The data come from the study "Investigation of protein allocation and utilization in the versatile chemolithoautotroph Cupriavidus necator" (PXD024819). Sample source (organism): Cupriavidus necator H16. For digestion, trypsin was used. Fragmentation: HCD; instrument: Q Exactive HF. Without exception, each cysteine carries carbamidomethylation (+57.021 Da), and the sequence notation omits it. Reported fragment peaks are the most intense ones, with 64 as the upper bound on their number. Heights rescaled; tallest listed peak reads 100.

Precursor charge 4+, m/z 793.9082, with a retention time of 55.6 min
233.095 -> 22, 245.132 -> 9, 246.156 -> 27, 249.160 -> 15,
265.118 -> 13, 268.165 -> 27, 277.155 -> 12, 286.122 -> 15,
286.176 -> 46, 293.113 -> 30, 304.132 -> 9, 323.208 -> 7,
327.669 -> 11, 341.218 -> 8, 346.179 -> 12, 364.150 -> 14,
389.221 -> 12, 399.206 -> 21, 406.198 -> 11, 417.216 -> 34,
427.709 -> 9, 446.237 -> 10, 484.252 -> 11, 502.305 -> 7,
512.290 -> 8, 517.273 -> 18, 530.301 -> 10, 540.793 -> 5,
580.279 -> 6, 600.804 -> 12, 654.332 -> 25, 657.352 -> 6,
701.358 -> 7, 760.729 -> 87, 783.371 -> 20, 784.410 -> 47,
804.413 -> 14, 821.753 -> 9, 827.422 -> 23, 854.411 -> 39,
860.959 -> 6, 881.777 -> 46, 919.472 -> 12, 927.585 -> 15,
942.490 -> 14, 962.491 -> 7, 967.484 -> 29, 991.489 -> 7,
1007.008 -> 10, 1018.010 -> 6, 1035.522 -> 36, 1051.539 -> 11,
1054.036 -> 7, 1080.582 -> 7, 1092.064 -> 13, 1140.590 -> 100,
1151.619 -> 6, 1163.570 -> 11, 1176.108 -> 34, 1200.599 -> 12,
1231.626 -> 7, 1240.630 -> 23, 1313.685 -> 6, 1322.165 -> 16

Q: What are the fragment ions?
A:
int(TM): 233.10
int(MI): 245.13
y2: 246.16
int(IY-CO): 249.16
int(YE-CO): 265.12
b3-H2O: 268.17
int(IY): 277.16
int(ATM-H2O): 286.12
b3: 286.18
int(YE): 293.11
int(ATM): 304.13
y6²⁺: 327.67
int(TMI): 346.18
int(YEA): 364.15
a4: 389.22
b4-H2O: 399.21
int(IYE): 406.20
b4: 417.22
y8²⁺: 427.71
y4: 446.24
y9²⁺: 484.25
a5: 502.31
b5-H2O: 512.29
y5: 517.27
b5: 530.30
y10²⁺: 540.79
y6: 654.33
y22³⁺: 760.73
y7: 783.37
y23³⁺: 784.41
y16²⁺: 804.41
y24³⁺: 827.42
y8: 854.41
y17²⁺: 860.96
y25³⁺: 881.78
y26³⁺: 919.47
y18²⁺: 942.49
y19²⁺: 1007.01
y20²⁺: 1035.52
y10: 1080.58
y21²⁺: 1092.06
y22²⁺: 1140.59
y11: 1151.62
y23²⁺: 1176.11
y24-H2O²⁺: 1231.63
y24²⁺: 1240.63
y25²⁺: 1322.17

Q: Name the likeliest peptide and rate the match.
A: IATMIYEAPLGEYIGRDGAAILAEHAAEAR
Match probability: 0.99